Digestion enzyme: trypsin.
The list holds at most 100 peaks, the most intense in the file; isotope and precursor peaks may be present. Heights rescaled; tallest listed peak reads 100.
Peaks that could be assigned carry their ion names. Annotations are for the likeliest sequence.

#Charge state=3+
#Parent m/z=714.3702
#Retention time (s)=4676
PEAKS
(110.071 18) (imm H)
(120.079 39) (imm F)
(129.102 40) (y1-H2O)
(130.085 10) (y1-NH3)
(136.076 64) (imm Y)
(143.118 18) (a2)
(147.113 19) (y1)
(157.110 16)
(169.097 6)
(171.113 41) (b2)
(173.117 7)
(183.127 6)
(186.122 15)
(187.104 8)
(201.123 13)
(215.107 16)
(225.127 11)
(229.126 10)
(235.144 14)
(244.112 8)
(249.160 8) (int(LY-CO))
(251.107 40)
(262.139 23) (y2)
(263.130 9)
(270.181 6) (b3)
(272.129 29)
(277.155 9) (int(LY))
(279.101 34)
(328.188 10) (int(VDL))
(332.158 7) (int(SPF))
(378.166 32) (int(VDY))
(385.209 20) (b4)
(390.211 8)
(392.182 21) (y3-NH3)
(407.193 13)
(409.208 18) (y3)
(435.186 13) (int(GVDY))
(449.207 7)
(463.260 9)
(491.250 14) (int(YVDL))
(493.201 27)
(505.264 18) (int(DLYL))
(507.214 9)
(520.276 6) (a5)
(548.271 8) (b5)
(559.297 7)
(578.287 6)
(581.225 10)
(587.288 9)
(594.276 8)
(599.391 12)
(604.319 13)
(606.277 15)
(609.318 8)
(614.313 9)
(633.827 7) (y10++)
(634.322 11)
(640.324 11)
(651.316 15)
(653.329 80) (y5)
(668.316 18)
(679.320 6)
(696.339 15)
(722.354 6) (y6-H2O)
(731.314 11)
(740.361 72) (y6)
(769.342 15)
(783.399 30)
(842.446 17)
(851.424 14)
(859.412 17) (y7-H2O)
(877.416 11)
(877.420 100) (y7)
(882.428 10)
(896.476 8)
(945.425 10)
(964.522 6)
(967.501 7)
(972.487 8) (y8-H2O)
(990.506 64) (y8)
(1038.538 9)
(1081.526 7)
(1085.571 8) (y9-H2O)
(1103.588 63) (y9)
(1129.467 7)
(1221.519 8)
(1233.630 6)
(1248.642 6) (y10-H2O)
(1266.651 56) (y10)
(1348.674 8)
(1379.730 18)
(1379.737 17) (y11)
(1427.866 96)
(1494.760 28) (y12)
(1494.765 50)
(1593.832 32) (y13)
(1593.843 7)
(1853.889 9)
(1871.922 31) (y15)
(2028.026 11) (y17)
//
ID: LGVDYVDLYLIHSPFFDK - 99%
Modifications: none; Chemical formula: C104H149N21O28; Calculated mass: 2140.0881 Da; Precursor mass error: +0.3 ppm; Neutral mass: 2140.089 Da; Order not fixed by the main ion series: P14-F15